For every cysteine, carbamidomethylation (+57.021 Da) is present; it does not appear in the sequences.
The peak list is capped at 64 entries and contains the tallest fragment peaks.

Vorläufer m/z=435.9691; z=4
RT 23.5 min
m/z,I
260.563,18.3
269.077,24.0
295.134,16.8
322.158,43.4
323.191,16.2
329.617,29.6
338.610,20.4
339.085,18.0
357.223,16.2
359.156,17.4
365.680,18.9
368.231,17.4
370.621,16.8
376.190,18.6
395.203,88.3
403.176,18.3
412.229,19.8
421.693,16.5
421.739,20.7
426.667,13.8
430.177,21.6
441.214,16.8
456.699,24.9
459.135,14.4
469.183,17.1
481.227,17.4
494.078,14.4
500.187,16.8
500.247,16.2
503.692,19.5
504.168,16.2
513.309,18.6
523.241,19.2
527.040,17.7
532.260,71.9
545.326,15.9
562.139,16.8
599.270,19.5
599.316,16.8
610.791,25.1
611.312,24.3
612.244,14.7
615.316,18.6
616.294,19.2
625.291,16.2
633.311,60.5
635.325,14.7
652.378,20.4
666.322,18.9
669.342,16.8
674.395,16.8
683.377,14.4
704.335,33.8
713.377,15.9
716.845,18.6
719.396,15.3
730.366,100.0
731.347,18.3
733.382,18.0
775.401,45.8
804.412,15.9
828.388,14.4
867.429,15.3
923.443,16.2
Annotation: 395.203 (y3 +YGR), 532.260 (y4 +H), 633.311 (y5 +T), 730.366 (y6 +P), 365.680 (y6++), 867.429 (y7 +H), 733.382 (y12++), 616.294 (y5-NH3), 610.791 (y10-NH3++), 322.158 (b6-NH3++), 376.190 (int. FEV), 500.247 (int. EVRD)
Shortlist:
* AGFEVRDVHPTHYGR: fairly confident
Mods: none | Calculated mass: 1739.8492 Da | Explained intensity: 34% | Taxon: Caulobacter vibrioides | Neutral mass: 1739.847 Da

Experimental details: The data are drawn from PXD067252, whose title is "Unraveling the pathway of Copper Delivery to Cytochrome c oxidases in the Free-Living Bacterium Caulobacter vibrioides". Species sampled: Caulobacter vibrioides NA1000. Experimental condition: strain: NA1000; material: whole cells. Protein cleavage by trypsin. Measured on timsTOF Pro.